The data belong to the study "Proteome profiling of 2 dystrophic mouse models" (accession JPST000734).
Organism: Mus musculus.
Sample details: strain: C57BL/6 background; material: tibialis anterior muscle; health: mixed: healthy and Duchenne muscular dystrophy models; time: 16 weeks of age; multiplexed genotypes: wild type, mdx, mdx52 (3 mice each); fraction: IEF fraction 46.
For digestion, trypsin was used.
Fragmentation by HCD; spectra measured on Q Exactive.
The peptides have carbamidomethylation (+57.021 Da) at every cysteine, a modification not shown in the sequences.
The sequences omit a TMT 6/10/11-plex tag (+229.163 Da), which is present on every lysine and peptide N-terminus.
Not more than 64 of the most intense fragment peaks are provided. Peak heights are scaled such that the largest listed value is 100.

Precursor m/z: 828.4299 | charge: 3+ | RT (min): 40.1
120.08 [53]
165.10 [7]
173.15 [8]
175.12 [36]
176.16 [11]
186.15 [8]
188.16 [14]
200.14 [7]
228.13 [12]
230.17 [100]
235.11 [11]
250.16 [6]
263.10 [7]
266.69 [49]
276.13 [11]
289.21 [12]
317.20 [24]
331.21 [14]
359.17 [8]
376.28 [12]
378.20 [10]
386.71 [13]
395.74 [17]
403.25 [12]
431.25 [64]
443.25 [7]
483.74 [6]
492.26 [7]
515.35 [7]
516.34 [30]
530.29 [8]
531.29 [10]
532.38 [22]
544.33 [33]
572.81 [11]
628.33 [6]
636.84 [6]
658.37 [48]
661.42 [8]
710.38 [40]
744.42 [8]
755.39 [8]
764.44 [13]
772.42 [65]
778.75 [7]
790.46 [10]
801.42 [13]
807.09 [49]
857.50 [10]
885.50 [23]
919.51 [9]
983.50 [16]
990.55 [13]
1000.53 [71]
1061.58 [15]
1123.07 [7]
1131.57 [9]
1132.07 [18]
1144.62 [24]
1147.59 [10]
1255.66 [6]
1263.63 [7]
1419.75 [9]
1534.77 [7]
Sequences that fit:
#1 SNLNNIDFQM[Oxidation]AAEEEKR | 99%
Molecular formula: C99[13C]8H173N27[15N]2O36S; Calculated mass: 2482.2528 Da; Precursor mass error: +6.1 ppm; Backbone bonds with an ion: 15 of 16; Neutral mass: 2482.268 Da; Residues whose order the peaks leave open: Q9-M10
Matched peaks:
175.12	y1+
532.38	y2+
266.69	y2++
661.42	y3+
331.21	y3++
790.46	y4+
395.74	y4++
919.51	y5+
990.55	y6+
1061.58	y7+
531.29	y7++
317.20	b1+
431.25	b2+
544.33	b3+
658.37	b4+
772.42	b5+
885.50	b6+
1000.53	b7+
1147.59	b8+
515.35	y2-NH3+
1144.62	y8-CH4SO+
1419.75	y10-CH4SO+
1534.77	y11-CH4SO+
755.39	b5-NH3+
983.50	b7-NH3+
289.21	a1+
403.25	a2+
516.34	a3+
744.42	a5+
857.50	a6+
807.09	p-CH4SO+++
200.14	internal NL-CO
228.13	internal NL
235.11	internal DF-CO
263.10	internal DF
276.13	internal FQ
120.08	immonium F
230.17	tag ion